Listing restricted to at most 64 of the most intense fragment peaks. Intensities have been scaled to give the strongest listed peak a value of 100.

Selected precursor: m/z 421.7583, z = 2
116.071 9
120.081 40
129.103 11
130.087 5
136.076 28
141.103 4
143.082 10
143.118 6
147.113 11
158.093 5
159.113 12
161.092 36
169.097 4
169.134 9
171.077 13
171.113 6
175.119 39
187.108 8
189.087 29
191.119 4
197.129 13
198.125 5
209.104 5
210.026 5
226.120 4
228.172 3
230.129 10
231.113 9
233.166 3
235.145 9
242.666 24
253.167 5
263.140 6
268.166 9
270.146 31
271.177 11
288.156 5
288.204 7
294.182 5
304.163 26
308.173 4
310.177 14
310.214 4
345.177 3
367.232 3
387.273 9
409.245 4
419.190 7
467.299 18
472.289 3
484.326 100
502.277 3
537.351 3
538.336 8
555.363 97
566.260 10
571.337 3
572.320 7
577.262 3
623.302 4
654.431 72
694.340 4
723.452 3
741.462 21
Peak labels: 175.119 is y1; 288.204 is y2; 387.273 is y3; 484.326 is y4; 242.666 is y4 2+; 555.363 is y5; 654.431 is y6; 741.462 is y7; 189.087 is b2; 288.156 is b3; 158.093 is y1-NH3; 271.177 is y2-NH3; 467.299 is y4-NH3; 538.336 is y5-NH3; 723.452 is y7-H2O; 171.077 is b2-H2O; 270.146 is b3-H2O; 161.092 is a2; 141.103 is internal AP-CO; 143.118 is internal VA-CO; 159.113 is internal SV-CO; 169.097 is internal AP; 169.134 is internal PV-CO; 171.113 is internal VA; 187.108 is internal SV; 197.129 is internal PV; 268.166 is internal VAP; 310.214 is internal PVL; 367.232 is internal VAPV
Likeliest peptide: TSVAPVLR
Probability correct: 0.99
Formula: C37H67N11O11; Error: -0.1 ppm; Cleavages seen: 7 of 7; Protein: Polypyrimidine tract-binding protein 1 (Ptbp1, P17225); Position in protein: 114-121; Neutral mass: 841.502 Da; Termini: one end was not made by the enzyme; Stretches of unproven order: none

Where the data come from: Sampled organism(s): Mus musculus. Protein cleavage by trypsin. Instrument for these spectra: Orbitrap Fusion Lumos. Where isotope peaks gave a fragment's charge, it was converted to its singly charged m/z.